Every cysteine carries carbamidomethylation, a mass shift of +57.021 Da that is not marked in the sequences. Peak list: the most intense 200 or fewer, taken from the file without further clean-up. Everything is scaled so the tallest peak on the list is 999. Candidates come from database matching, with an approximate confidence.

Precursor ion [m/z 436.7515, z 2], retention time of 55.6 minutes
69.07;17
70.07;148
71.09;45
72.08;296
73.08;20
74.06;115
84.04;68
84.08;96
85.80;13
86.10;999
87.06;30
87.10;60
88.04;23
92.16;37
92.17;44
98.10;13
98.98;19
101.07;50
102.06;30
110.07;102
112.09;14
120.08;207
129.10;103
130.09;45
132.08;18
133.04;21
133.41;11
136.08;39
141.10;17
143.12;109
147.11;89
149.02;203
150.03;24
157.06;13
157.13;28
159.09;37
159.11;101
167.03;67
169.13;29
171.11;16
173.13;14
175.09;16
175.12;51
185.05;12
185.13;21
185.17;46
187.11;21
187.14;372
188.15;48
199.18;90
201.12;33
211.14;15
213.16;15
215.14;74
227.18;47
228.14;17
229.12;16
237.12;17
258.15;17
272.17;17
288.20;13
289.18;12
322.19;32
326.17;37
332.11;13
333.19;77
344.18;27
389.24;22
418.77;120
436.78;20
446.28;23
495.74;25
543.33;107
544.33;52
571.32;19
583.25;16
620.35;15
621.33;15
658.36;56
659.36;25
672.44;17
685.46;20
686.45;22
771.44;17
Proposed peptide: TLDPLWK
Estimated confidence: firm, 99%
Runners-up: none
Mods: none
Monoisotopic mass: 871.4804 Da
Error: +9.3 ppm
Explained intensity: 52%
Bond coverage: 6 of 6
Protein: Serine/threonine-protein kinase MRCK beta (Cdc42bpb, Q7TT50)
Residues: 858-864
Organism: Mus musculus
Order not shown by the fragments: none
What each peak is: 147.11: y1, 333.19: y2, 446.28: y3, 543.33: y4, 658.36: y5, 771.44: y6, 215.14: b2, 129.10: y1-H2O, 130.09: y1-NH3, 74.06: a1, 187.14: a2, 201.12: internal-LD-CO, 211.14: internal-PL, 229.12: internal-LD, 326.17: internal-LDP, 70.07: imm P, 84.08: imm K-NH3, 86.10: imm L/I, 88.04: imm D, 159.09: imm W, 87.10: imm L/I isotope, 188.15: a2 isotope, 544.33: y4 isotope, 659.36: y5 isotope

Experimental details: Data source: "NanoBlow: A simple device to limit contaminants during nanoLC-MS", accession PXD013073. The sample material stems from Mus musculus. The sample: material: brain tryptic digest; dose: 100 ng peptide injected. Proteins were proteolysed with trypsin. Setup: Q Exactive, HCD.